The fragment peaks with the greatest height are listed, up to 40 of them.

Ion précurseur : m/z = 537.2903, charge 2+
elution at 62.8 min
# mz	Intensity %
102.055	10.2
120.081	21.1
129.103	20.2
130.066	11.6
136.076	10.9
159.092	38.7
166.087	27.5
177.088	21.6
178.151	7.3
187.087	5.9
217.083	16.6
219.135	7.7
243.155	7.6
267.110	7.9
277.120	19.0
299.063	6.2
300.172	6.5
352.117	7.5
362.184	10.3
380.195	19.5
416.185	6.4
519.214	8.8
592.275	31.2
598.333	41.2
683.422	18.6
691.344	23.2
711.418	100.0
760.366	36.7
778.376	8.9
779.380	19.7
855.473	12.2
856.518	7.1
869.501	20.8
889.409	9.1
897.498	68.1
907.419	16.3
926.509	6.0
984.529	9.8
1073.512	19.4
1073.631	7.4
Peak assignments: 177.088 = y2 +SA, 598.333 = b5, 711.418 = b6 +L, 897.498 = b7 +W, 984.529 = b8 +S, 683.422 = a6, 869.501 = a7, 102.055 = Imm-E, 159.092 = Imm-W
Proposed peptides:
#1 REALQLWSA (fairly confident)
Elemental formula: C48H76N14O14
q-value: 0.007
Source protein: Ketosamine-3-kinase (FN3KRP, Q9HA64)
Neutral mass: 1072.566 Da
Residues the ladder does not order: R1-Q5

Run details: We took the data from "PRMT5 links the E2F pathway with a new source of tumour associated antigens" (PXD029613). Organism(s): Homo sapiens. Sample details: strain: HCT116; material: colon cancer cells. No protease was used to prepare these peptides. Mass spectrometer: Orbitrap Fusion Lumos.